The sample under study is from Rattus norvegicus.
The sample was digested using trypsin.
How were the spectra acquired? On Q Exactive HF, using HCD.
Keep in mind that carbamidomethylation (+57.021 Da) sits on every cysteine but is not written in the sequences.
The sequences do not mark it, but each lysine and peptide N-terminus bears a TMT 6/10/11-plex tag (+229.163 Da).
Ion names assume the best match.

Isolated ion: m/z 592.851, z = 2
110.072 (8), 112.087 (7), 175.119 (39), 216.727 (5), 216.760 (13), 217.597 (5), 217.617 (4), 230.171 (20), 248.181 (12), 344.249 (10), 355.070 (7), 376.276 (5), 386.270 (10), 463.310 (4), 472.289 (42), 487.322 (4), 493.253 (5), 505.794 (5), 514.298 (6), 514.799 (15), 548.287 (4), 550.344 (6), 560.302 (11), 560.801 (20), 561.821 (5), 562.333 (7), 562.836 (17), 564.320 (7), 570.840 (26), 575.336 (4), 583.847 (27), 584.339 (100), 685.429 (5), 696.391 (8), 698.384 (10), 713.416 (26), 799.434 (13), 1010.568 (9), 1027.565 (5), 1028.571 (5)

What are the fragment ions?
175.119 is y_1 +R | 472.289 is y_4 +PLS | 698.384 is y_6 +PE | 799.434 is y_7 +T | 386.270 is b_1 +R | 487.322 is b_2 +T | 713.416 is b_4 +PE | 1010.568 is b_7 +PLS | 505.794 is b_7++ | 696.391 is b_4-NH3 | 583.847 is parent-H2O++ | 584.339 is parent-NH3++ | 112.087 is immonium R-NH3 | 230.171 is intact tag

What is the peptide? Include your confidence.
RTPEPLSR
ID confidence: good
Other contenders: n/a

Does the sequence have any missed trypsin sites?
1 altogether: after R1.

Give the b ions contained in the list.
b1, b2, b4 and b7.

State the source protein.
HID1 domain containing (Hid1, D4A0C3), residues 583 to 590.

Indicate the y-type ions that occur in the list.
y1, y4, y6 and y7.